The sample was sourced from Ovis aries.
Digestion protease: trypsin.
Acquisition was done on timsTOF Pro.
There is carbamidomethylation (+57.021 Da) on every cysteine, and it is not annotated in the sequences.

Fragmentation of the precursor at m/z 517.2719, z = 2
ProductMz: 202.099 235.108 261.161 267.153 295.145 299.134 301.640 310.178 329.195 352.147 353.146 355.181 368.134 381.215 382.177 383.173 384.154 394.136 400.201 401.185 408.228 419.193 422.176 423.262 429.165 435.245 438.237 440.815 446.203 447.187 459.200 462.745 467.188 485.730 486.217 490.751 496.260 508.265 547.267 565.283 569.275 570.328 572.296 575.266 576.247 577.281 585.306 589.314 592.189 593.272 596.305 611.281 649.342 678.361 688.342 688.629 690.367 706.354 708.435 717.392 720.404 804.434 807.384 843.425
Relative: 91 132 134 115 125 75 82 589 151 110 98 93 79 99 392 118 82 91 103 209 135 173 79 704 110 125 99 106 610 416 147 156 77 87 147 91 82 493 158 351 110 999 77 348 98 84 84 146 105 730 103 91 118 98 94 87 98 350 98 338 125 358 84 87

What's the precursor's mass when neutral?
From (m/z − 1.00728) × 2 we get 1032.529 Da.

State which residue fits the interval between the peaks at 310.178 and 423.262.
The gap equals 113.084 and corresponds to leucine or isoleucine (L/I), which has a residue mass of 113.084.

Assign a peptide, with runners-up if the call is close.
QTSFFLYK (prob. 99%)

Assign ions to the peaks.
ion	m/z
internal-SF	235.108
internal-FL	261.161
internal-FF	295.145
b3-H2O	299.134
y2	310.178
internal-SFF	382.177
internal-FFL	408.228
y3	423.262
b4-H2O	446.203
b4-NH3	447.187
precursor-H2O++	508.265
y4	570.328
b5-H2O	593.272
b5	611.281
b6-H2O	706.354
y5	717.392
y6	804.434

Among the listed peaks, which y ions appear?
y2, y3, y4, y5 and y6.

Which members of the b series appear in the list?
b5.

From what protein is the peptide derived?
Aryl hydrocarbon receptor nuclear translocator (JEQ12_000816, A0A836D8A4), residues 1274 to 1281; number of other genes with the same peptide: 1.

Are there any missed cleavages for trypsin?
Zero.